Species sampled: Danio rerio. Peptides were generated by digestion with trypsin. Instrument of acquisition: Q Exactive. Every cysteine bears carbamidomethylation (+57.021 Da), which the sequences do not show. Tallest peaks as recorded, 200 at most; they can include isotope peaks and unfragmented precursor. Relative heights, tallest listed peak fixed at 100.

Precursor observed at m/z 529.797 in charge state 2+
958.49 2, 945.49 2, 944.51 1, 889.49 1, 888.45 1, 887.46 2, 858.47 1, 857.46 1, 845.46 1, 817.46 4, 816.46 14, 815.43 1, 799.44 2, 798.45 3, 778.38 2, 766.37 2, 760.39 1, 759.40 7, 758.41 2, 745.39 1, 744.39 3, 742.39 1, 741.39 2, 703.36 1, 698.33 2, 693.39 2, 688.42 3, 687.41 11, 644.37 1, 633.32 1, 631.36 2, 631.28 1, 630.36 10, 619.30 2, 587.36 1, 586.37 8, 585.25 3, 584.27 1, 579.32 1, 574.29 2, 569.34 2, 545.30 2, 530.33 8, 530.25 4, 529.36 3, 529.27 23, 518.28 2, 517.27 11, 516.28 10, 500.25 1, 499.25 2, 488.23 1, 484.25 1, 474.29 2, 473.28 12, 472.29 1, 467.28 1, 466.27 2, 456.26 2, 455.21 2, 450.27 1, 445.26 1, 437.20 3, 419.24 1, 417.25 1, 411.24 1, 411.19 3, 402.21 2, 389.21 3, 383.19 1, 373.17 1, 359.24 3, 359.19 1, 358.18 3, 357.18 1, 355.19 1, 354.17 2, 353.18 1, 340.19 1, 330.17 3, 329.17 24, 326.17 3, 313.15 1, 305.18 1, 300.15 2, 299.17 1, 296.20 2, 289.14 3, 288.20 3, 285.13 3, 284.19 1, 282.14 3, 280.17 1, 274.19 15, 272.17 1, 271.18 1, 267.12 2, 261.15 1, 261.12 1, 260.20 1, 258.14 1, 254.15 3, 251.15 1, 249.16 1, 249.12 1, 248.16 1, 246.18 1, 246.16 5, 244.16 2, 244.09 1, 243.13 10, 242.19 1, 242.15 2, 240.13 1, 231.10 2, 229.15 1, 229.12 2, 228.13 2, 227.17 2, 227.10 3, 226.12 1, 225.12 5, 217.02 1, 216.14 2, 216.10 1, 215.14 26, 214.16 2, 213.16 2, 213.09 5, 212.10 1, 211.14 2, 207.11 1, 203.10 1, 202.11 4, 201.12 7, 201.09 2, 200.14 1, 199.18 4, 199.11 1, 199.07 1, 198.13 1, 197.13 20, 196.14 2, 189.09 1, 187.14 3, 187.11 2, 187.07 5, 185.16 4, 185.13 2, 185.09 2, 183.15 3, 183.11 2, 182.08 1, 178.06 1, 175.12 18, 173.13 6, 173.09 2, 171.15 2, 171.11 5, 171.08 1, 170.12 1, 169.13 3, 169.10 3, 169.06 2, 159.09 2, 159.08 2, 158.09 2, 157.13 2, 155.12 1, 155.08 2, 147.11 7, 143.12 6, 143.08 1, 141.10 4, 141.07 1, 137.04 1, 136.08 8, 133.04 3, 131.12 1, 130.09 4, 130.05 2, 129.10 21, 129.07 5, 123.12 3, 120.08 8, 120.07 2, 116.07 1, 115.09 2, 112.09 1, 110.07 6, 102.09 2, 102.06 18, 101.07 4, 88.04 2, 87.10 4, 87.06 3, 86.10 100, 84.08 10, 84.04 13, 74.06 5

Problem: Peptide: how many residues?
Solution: 9 residues.

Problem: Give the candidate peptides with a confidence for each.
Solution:
#1 EIETLNIAR [0.99]

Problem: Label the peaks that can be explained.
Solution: y_1+ at 175.12 | y_2+ at 246.16 | y_3+ at 359.24 | y_4+ at 473.28 | y_5+ at 586.37 | y_6+ at 687.41 | y_7+ at 816.46 | b_2+ at 243.13 | y_1-NH3+ at 158.09 | y_4-NH3+ at 456.26 | y_5-NH3+ at 569.34 | y_7-H2O+ at 798.45 | y_7-NH3+ at 799.44 | b_2-H2O+ at 225.12 | b_3-H2O+ at 354.17 | b_4-H2O+ at 455.21 | a_1+ at 102.06 | a_2+ at 215.14 | int. NIA at 299.17 | imm T at 74.06 | imm E-H2O at 84.04 | imm L/I at 86.10 | imm N at 87.06 | imm R-NH3 at 112.09 | imm L/I 13C at 87.10 | a_2+ 13C at 216.14 | y_4+ 13C at 474.29 | y_5+ 13C at 587.36 | y_6+ 13C at 688.42 | y_7+ 13C at 817.46

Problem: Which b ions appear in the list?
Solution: b2.

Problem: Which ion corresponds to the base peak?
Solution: m/z 86.10 is identified as imm L/I, representing the immonium ion of leucine or isoleucine.

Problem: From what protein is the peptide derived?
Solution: Titin isoform X1 (ttn.2, A0AC58GHF7), residues 29991 to 29999.